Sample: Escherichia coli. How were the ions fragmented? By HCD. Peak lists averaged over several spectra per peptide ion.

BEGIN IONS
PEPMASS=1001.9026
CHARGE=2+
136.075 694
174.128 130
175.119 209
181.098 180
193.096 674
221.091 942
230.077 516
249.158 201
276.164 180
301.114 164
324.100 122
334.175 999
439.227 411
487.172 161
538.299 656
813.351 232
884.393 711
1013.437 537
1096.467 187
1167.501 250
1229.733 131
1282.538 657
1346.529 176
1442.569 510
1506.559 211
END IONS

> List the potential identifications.
GYLYC[+57.0215]DAM[+15.9949]EAC[+57.0215]DVYTR (almost certain)

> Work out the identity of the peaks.
Imm-Y	136.075
y1	175.119
a2	193.096
b2	221.091
y2	276.164
internal YC[+57.0215]	324.100
b3	334.175
y3	439.227
y4	538.299
y6	813.351
y7	884.393
y8	1013.437
y9-CH4SO	1096.467
y10-CH4SO	1167.501
y11-CH4SO	1282.538
y11	1346.529
y12-CH4SO	1442.569
y12	1506.559